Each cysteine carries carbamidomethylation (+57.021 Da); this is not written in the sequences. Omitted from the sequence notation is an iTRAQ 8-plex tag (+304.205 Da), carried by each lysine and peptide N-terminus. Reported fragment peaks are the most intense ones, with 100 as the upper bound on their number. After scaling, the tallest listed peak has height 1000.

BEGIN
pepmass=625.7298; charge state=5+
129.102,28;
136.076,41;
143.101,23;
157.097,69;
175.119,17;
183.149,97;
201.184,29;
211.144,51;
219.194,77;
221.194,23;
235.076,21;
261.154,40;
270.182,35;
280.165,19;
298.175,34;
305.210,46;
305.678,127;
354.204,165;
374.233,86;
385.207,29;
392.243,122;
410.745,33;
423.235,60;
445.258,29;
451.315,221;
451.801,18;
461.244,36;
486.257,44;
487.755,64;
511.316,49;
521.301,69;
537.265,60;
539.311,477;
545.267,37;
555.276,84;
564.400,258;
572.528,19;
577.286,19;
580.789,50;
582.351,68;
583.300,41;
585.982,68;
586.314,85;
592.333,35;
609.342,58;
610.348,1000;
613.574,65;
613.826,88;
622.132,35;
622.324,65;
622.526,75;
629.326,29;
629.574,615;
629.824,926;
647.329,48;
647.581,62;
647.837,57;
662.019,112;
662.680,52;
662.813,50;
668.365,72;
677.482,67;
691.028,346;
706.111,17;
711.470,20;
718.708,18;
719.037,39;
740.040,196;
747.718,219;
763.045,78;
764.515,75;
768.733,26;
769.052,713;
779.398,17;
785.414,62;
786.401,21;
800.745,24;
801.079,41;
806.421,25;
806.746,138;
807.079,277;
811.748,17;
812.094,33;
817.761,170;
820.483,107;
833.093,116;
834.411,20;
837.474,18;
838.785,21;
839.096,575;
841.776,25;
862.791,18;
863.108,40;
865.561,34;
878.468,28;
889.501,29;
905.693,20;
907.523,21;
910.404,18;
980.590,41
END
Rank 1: SFAPLSM[+15.9949]SLDKYADELRDTANR
Confidence in the match: confident, 99%
Also possible: none in contention
Modifications: oxidation on M7 | Calculated monoisotopic mass: 3123.6120 Da | Matched intensity: 51% | Backbone bonds with an ion: 15 of 21 | Protein: fructose-bisphosphate aldolase (PTTT1_LOCUS32960, A0A8J9X6Q1) | Taxon: Phaeodactylum tricornutum | Order taken from the database: L9-D10, K11-Y12, L16-D18, T19-N21
Fragment assignments:
- immonium Y, 136.076
- y1, 175.119
- internal PL-CO, 183.149
- internal PL, 211.144
- internal SM[+15.9949], 235.076
- internal PLS-H2O, 280.165
- internal PLS, 298.175
- whole tag, 305.210
- b1, 392.243
- y7++, 423.235
- y4, 461.244
- y8++, 487.755
- a2, 511.316
- b2-H2O, 521.301
- b2, 539.311
- y9++, 545.267
- y10++, 580.789
- a3, 582.351
- y12+++, 585.982
- y12+++ 13C, 586.314
- b3-H2O, 592.333
- b3, 610.348
- parent-H2O^5, 622.132
- parent-NH3^5, 622.324
- parent-NH3^5 13C, 622.526
- y14+++, 662.019
- y15+++, 691.028
- y16+++, 740.040
- y17+++, 769.052
- y18+++, 806.746
- y18+++ 13C, 807.079
- b5, 820.483
- y19+++, 839.096
- y12++, 878.468
- b6-H2O, 889.501
- b6, 907.523

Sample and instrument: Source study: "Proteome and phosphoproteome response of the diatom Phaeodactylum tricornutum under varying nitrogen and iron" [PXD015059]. Organism(s): Phaeodactylum tricornutum. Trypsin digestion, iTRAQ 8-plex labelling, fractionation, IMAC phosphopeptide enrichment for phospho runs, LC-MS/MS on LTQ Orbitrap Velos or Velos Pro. The peptides result from digestion with trypsin. Mass spectrometer: LTQ Orbitrap Velos.